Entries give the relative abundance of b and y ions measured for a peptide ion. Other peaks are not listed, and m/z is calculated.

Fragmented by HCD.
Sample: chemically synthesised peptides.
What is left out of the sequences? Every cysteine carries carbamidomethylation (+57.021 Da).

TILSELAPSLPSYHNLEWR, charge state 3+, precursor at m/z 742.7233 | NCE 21
215.139, 0.360 [b2]
328.223, 0.130 [b3]
361.198, 0.030 [y2]
415.255, 0.040 [b4]
544.298, 0.060 [b5]
601.291, 0.060 [y9^2]
657.382, 0.060 [b6]
657.833, 0.020 [y10^2]
728.419, 0.080 [b7]
749.875, 1.000 [y12^2]
785.394, 0.510 [y13^2]
841.936, 0.310 [y14^2]
906.457, 0.150 [y15^2]
949.973, 0.430 [y16^2]
1006.515, 0.550 [y17^2]
1201.575, 0.070 [y9]
1498.744, 0.030 [y12]

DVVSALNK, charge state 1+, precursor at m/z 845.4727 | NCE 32
147.113, 0.117 [y1]
215.103, 0.520 [b2]
261.156, 1.000 [y2]
314.171, 0.597 [b3]
374.240, 0.597 [y3]
401.203, 0.338 [b4]
445.277, 0.506 [y4]
472.240, 0.506 [b5]
532.309, 0.740 [y5]
585.324, 0.234 [b6]
631.377, 0.325 [y6]
730.446, 0.091 [y7]

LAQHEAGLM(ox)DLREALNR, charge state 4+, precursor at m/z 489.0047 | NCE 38
175.119, 0.140 [y1]
185.128, 0.040 [b2]
289.162, 0.020 [y2]
379.717, 0.020 [y6^2]
402.246, 0.030 [y3]
436.259, 1.000 [y7^2]
450.246, 0.020 [b4]
473.283, 0.080 [y4]
493.773, 0.080 [y8^2]
547.611, 0.040 [y14^3]
567.290, 0.050 [y9^2]
579.289, 0.030 [b5]
602.326, 0.120 [y5]
652.343, 0.050 [y11^2]
687.862, 0.090 [y12^2]
707.347, 0.070 [b7]
752.383, 0.080 [y13^2]
820.912, 0.030 [y14^2]
871.511, 0.020 [y7]

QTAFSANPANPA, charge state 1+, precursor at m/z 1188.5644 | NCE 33
187.108, 0.333 [y2]
230.114, 0.098 [b2]
301.151, 0.667 [y3]
372.188, 0.039 [y4]
448.219, 0.118 [b4]
469.241, 1.000 [y5]
535.251, 0.137 [b5]
583.283, 0.137 [y6]
606.288, 0.137 [b6]
720.331, 0.274 [b7]
817.384, 0.098 [b8]
888.421, 0.157 [y9]
1002.464, 0.098 [b10]

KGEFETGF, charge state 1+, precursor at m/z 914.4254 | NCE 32
166.086, 0.110 [y1]
186.124, 0.180 [b2]
223.108, 0.090 [y2]
315.166, 0.550 [b3]
324.155, 0.290 [y3]
462.235, 0.690 [b4]
591.277, 1.000 [b5]
692.325, 0.730 [b6]
749.346, 0.380 [b7]

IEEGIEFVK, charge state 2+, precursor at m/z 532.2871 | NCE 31
147.113, 0.080 [y1]
243.134, 0.560 [b2]
246.181, 0.070 [y2]
372.177, 0.030 [b3]
393.250, 0.160 [y3]
429.198, 0.060 [b4]
522.292, 0.180 [y4]
635.376, 0.040 [y5]
692.398, 0.340 [y6]
821.440, 1.000 [y7]
950.483, 0.610 [y8]

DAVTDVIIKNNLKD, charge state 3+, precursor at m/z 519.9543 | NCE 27
134.045, 0.040 [y1]
187.071, 0.450 [b2]
262.140, 0.110 [y2]
286.140, 0.090 [b3]
366.206, 0.020 [y6^2]
375.224, 0.020 [y3]
387.187, 0.020 [b4]
422.748, 0.010 [y7^2]
479.290, 0.050 [y8^2]
489.267, 0.010 [y4]
528.824, 0.140 [y9^2]
586.338, 0.200 [y10^2]
603.310, 0.040 [y5]
636.862, 1.000 [y11^2]
686.396, 0.740 [y12^2]
721.914, 0.020 [y13^2]
731.405, 0.100 [y6]
827.451, 0.020 [b8]
844.489, 0.220 [y7]
957.573, 0.490 [y8]
1056.641, 0.050 [y9]
1171.668, 0.020 [y10]